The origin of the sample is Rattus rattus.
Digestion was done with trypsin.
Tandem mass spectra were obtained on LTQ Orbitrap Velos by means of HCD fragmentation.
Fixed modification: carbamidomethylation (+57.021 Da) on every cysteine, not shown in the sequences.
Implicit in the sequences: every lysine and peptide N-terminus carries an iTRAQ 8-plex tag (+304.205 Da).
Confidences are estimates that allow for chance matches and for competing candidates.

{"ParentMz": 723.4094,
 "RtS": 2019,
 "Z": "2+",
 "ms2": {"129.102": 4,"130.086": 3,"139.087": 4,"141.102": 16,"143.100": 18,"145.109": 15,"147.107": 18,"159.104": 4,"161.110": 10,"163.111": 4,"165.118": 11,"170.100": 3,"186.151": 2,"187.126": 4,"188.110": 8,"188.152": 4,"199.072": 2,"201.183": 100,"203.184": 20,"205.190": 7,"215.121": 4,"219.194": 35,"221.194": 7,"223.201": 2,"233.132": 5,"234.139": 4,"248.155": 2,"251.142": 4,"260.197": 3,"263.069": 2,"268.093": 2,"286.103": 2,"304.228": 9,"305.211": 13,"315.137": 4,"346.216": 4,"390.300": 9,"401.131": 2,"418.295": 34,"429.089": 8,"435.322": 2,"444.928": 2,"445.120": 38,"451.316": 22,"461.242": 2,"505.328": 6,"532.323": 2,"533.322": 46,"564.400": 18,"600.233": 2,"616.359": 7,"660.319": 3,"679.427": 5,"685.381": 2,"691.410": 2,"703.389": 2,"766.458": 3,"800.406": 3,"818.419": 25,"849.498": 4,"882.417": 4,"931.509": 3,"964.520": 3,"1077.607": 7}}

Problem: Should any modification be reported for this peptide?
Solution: Yes, this peptide has oxidation on M3.

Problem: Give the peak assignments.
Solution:
* 451.32 = y1
* 564.40 = y2
* 679.43 = y3
* 766.46 = y4
* 418.30 = b1
* 533.32 = b2
* 882.42 = b5
* 849.50 = y5-64
* 964.52 = y6-64
* 616.36 = b3-64
* 703.39 = b4-64
* 818.42 = b5-64
* 931.51 = b6-64
* 390.30 = a1
* 505.33 = a2
* 691.41 = parent-64^2
* 305.21 = whole tag

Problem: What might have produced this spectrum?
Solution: LDM(ox)SDLK - confident, 99%